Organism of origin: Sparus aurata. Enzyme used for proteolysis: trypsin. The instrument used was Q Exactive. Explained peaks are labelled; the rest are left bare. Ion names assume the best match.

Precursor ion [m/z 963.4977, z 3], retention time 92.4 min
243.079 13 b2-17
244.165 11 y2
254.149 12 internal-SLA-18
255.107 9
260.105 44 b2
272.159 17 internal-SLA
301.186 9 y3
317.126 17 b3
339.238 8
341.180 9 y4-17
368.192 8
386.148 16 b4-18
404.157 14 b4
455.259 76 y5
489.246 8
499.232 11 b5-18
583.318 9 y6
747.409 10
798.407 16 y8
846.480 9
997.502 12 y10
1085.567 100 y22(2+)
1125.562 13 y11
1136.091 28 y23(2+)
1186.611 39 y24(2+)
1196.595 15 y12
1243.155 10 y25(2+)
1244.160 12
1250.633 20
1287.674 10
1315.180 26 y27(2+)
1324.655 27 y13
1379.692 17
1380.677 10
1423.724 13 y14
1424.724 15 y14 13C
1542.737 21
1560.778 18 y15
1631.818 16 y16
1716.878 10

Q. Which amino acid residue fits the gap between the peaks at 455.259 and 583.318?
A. A residue mass of 128.059, that of glutamine (Q), matches the observed gap of 128.059.

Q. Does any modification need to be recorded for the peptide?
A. Modifications to report: none.

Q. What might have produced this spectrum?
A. MQGSITTPGSLALAHVQAQAQSQQPGGPK
Chance of being right: 0.99

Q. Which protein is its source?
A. CCR4-NOT transcription complex, subunit 1 (CNOT1, A0A671VEX5), residues 1005 to 1033.

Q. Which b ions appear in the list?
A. b2, b3 and b4.

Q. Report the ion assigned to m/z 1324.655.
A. m/z 1324.655 represents y13, namely the last 13 residues (QAQAQSQQPGGPK), charge 1+.

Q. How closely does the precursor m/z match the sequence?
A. The calculated value is m/z 963.4943, and the resulting error is +3.5 ppm.